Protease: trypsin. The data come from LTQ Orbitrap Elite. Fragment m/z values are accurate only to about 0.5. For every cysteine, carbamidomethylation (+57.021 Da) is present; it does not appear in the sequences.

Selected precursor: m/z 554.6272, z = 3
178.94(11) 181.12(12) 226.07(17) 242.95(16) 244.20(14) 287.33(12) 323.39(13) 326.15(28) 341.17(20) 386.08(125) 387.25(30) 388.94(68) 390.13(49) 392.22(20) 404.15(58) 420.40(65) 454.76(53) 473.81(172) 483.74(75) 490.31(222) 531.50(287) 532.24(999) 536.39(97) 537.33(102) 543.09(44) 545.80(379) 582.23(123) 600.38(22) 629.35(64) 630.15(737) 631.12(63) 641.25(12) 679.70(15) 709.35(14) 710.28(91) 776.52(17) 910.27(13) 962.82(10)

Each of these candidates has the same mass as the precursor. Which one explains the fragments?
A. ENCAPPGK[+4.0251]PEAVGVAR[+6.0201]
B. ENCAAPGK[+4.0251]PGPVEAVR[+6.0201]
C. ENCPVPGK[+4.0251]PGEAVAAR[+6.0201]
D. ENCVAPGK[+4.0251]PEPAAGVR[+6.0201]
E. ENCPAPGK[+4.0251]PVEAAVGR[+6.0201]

C
Compare the matched b and y ions: 7 for A, 7 for B, 13 for C, 5 for D and 6 for E.

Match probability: 0.99
Annotated peaks: 532.24 y11^2, 630.15 y13^2, 473.81 y14^3, 386.08 b3-H2O, 582.23 b5-H2O, 710.28 y14^2, 388.94 y8^2, 420.40 y13^3, 404.15 b3, 454.76 y9^2, 387.25 b3-H2O 13C, 600.38 b5, 776.52 y8